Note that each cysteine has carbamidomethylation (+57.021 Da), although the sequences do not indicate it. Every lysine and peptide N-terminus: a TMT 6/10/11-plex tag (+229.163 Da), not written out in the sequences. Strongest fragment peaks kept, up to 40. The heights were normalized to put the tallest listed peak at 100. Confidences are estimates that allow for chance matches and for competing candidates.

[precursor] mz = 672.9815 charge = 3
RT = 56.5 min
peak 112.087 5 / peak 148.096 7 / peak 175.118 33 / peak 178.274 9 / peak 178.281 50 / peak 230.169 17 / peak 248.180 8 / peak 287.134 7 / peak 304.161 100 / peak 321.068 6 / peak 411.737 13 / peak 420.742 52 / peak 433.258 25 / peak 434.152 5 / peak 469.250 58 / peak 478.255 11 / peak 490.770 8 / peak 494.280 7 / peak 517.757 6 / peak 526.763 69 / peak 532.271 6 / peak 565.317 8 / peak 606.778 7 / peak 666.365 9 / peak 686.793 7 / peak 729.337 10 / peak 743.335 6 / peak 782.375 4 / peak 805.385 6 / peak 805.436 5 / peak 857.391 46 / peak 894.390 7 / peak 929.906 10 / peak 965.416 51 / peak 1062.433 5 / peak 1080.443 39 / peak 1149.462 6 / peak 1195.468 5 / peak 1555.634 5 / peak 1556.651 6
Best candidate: YTATRDN[Deamidated]CCILDER
How sure: 99%
Other contenders: nothing close
Modified residues: deamidation on N7; Formula: C79[13C]4H134N23[15N]O30S2; Calculated mass: 2015.9244 Da; Mass error: -0.8 ppm; Intensity explained: 71%; Backbone bonds with an ion: 11 of 13; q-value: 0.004; Order taken from the database: Y1-T2, L11-D12
Fragment annotation: y2 at 304.161, b7 2+ at 526.763, b6 2+ at 469.250, y7 at 965.416, b12 2+ at 857.391, y8 at 1080.443, y1 at 175.118, cleaved tag at 230.169, b5 2+ at 411.737, b4 at 666.365, b3 at 565.317, y2-NH3 at 287.134, b2 at 494.280, b9 2+ at 686.793, b8 2+ at 606.778, b10 2+ at 743.335, y4 at 532.271, b7-H2O 2+ at 517.757, y6 at 805.385, internal CC at 321.068, y9 at 1195.468, b5-NH3 at 805.436, imm. R-NH3 at 112.087, internal CCI at 434.152, y8-H2O at 1062.433

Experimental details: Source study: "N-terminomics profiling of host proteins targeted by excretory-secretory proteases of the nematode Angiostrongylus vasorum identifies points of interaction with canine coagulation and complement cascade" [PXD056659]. The study's record names Canis lupus familiaris and Angiostrongylus vasorum. Proteolysis was carried out with trypsin. Which instrument and fragmentation? Orbitrap Fusion Lumos and HCD.